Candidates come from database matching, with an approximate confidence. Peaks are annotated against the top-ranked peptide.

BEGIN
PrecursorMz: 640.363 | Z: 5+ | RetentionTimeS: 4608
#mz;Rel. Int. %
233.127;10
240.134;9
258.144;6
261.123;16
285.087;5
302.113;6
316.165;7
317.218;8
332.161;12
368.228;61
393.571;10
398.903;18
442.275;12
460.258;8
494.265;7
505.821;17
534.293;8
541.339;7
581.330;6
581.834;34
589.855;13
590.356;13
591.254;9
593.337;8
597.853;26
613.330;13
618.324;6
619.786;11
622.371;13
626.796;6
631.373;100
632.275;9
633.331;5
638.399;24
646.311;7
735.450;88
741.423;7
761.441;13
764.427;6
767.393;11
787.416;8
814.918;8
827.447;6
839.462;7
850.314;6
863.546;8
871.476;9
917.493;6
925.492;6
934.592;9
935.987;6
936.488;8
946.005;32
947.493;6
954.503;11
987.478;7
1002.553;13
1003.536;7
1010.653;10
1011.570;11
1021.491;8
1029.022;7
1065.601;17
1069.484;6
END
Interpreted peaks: 240.134 -> b3-H2O, 258.144 -> b3, 316.165 -> int PFA, 368.228 -> y7 2+, 393.571 -> y11 3+, 442.275 -> y4, 541.339 -> y5, 589.855 -> y11 2+, 590.356 -> y11 2+ M+1, 638.399 -> y6, 735.450 -> y7, 863.546 -> y8, 925.492 -> b17 2+, 934.592 -> y9
Top candidate: GSLIHMKDLDVGVHSFLGIPFAKPPVGPLR (65%) / GKFVHLTDIKAGAHNFLGIPFAKPPVGPLR (25%)

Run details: Source organism: Mus musculus. Recorded for this sample: strain: C57BL/6; material: jejunum enterocytes. Digestion enzyme: trypsin. Ion dissociation was performed by HCD.